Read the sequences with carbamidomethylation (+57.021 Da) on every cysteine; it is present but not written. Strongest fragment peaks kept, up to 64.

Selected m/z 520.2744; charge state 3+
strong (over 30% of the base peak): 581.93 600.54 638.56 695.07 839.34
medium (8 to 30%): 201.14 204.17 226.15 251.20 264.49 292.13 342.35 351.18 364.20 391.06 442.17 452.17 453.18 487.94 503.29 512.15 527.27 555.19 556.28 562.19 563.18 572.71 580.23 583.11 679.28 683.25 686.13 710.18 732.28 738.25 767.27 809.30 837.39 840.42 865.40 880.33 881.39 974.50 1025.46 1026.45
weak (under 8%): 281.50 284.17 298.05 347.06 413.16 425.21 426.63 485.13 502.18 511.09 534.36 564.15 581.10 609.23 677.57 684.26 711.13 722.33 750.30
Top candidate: GILLHCDAVQTFGK
ID confidence: 99%
Modified residues: only the fixed ones
Calculated mass: 1557.7973 Da
Mass error: +2.6 ppm
Matched intensity: 51%
From protein: Putative cysteine desulfurase NifS (nifS, P38033)
Residues: 168-181
Protein's organism: Bacillus subtilis
Measured neutral mass: 1557.801 Da
Residues whose order the peaks leave open: G1-I2, G13-K14
Annotation: 204.17 = y2, 284.17 = b3, 351.18 = y3, 452.17 = y4, 453.18 = y4 M+1, 534.36 = b5, 562.19 = y5-H2O, 563.18 = y5-NH3, 564.15 = y5-NH3 M+1, 572.71 = y10-H2O++, 580.23 = y5, 581.10 = y5 M+1, 581.93 = y10++, 638.56 = y11++, 679.28 = y6, 695.07 = y12++, 750.30 = y7, 809.30 = b7, 865.40 = y8, 880.33 = b8, 881.39 = b8 M+1, 1025.46 = y9, 1026.45 = y9 M+1

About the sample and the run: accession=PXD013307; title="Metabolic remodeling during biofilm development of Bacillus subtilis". The sample is from Bacillus subtilis subsp. subtilis NCIB 3610 = ATCC 6051 = DSM 10. Sample details: strain: NCIB 3610; material: pellicle biofilm cells; time: 28 h. Proteins were subjected to digestion with trypsin. The fragments were produced by HCD. Fragment tolerance: 0.5 m/z.